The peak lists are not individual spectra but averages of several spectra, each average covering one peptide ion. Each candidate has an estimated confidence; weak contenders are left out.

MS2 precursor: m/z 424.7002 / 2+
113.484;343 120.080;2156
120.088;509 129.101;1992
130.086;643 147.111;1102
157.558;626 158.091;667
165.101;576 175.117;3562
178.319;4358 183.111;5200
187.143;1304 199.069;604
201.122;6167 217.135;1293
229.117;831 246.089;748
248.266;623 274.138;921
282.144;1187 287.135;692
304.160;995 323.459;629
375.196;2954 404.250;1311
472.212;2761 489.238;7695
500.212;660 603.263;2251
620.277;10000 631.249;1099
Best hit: EVMNAER
Confidence: 0.99
Modifications: none | Elemental formula: C33H57N11O13S | Monoisotopic mass: 847.3858 Da | Matched intensity: 56% | Source protein: Multifunctional conjugation protein TraI (traI, P14565) | Protein's organism: Escherichia coli | Residues the ladder does not order: E1-V2
Explained peaks: 175.117 y(1) | 304.160 y(2) | 375.196 y(3) | 489.238 y(4) | 620.277 y(5) | 229.117 b(2) | 158.091 y(1)-NH3 | 287.135 y(2)-NH3 | 472.212 y(4)-NH3 | 201.122 a(2) | 246.089 internal MN

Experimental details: In terms of species, the sample is from Escherichia coli. Fragmented by HCD.